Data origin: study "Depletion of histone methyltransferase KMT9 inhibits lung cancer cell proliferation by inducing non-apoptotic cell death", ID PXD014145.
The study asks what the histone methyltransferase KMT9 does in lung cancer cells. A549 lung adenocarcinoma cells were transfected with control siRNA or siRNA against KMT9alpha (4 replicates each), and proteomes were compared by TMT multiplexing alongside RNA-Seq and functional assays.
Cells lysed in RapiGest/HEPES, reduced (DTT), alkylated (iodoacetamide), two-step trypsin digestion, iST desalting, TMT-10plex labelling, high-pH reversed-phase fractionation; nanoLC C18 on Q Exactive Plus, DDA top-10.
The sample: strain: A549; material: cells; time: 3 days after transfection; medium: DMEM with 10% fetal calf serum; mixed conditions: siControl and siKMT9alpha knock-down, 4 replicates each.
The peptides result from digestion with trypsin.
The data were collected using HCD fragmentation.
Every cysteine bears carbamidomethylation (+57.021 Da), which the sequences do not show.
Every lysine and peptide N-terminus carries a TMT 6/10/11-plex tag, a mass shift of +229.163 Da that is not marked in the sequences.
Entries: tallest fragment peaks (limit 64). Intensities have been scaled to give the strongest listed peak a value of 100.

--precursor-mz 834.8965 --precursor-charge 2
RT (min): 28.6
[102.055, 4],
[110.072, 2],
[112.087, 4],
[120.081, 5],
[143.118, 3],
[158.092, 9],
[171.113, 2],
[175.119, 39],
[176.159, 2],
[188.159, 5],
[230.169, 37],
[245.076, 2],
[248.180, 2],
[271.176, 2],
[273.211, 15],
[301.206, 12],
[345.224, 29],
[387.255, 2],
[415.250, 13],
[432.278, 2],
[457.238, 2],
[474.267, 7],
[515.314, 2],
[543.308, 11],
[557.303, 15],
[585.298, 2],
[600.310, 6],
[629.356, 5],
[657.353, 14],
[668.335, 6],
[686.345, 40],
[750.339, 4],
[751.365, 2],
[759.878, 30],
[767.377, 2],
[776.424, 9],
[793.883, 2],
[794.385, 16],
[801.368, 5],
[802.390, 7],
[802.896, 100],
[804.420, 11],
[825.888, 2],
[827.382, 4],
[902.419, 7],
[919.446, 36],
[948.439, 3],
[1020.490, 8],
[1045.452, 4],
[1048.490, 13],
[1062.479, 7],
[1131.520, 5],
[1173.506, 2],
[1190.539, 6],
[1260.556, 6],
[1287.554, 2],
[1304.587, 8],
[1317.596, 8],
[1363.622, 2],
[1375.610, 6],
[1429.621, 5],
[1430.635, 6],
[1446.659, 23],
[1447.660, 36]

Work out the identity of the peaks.
175.119  y1 +R
345.224  y3 +GI
474.267  y4 +E
750.339  y6 +EM[Oxidation]
301.206  b1 +A
415.250  b2 +N
543.308  b3 +Q
657.353  b4 +N
804.420  b5 +F
919.446  b6 +D
1048.490  b7 +E
158.092  y1-NH3
271.176  y2-NH3
457.238  y4-NH3
557.303  y5-CH4SO
686.345  y6-CH4SO
801.368  y7-CH4SO
948.439  y8-CH4SO
1062.479  y9-CH4SO
1190.539  y10-CH4SO
1304.587  y11-CH4SO
902.419  b6-NH3
1131.520  b8-CH4SO
1317.596  b10-CH4SO
273.211  a1
387.255  a2
515.314  a3
629.356  a4
776.424  a5
1020.490  a7
802.896  precursor-CH4SO²⁺
825.888  precursor-H2O²⁺
102.055  imm E
112.087  imm R-NH3
120.081  imm F
230.169  tag ion

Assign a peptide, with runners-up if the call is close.
ANQNFDEM[Oxidation]EGIR (0.99)